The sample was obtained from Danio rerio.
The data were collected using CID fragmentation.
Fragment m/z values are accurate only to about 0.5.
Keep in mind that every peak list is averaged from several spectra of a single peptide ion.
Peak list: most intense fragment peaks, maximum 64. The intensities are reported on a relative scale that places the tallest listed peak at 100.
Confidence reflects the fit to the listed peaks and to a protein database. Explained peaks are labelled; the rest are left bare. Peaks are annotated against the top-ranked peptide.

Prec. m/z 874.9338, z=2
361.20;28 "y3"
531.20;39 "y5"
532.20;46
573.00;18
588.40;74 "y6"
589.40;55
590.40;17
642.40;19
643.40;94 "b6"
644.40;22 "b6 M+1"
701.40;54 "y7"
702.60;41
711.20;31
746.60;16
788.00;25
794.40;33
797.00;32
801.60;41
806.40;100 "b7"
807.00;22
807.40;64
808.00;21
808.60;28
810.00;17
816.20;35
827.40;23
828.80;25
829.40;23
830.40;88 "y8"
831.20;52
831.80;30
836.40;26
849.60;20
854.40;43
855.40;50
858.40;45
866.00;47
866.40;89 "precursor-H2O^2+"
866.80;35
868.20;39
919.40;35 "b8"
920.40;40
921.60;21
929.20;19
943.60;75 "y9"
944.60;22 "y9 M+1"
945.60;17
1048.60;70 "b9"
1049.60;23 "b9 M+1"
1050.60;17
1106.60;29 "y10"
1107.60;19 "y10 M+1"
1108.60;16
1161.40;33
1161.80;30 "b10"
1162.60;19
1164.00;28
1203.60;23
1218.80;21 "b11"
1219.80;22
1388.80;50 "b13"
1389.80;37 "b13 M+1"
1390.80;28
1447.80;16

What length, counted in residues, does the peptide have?
The peptide has 16 residues.

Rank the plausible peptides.
E(pyro)AFQNAYLELGGLGER
Probability correct: 99%

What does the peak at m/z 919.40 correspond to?
The ion observed at m/z 919.40 is b8. It represents the first 8 residues (EAFQNAYL), charge 1+.